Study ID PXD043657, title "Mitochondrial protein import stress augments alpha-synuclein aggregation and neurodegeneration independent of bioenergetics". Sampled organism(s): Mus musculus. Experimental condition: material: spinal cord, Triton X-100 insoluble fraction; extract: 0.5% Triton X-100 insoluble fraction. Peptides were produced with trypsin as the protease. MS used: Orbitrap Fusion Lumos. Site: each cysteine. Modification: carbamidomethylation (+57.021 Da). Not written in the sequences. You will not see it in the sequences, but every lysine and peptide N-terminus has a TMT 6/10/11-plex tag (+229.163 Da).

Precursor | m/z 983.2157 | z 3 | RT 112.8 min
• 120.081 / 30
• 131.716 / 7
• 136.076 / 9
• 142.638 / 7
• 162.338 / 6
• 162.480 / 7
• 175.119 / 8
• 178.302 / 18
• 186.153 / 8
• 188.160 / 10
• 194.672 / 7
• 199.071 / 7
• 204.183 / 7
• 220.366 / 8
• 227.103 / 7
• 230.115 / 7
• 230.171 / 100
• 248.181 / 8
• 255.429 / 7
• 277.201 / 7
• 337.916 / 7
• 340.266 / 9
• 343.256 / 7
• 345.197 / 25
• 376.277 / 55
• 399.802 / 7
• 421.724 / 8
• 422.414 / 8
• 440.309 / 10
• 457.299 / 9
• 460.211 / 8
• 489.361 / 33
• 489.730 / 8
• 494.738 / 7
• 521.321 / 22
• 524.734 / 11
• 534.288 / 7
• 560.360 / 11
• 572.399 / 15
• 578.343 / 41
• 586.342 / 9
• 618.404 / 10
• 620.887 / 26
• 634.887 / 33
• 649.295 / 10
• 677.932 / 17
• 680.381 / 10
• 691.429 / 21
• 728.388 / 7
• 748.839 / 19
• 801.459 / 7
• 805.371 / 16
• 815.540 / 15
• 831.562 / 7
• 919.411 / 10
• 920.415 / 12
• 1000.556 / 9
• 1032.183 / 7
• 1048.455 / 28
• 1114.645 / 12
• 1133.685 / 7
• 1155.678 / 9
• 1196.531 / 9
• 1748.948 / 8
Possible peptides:
1. DLKPENLLFTDENDNLEIK, probability 99%
Molecular formula: C123[13C]12H218N27[15N]3O42 | Monoisotopic mass: 2946.6159 Da | Mass error: +3.2 ppm | Share of listed intensity explained: 44% | Organism: Mus musculus | Observed mass: 2946.625 Da | Stretches of unproven order: L2-K3, P4-E5, F9-L16
Identified fragments: 376.277 [y1+], 489.361 [y2+], 618.404 [y3+], 345.197 [b1+], 815.540 [b3+], 521.321 [b5++], 1155.678 [b6+], 578.343 [b6++], 634.887 [b7++], 691.429 [b8++], 120.081 [Imm-F], 230.171 [whole tag]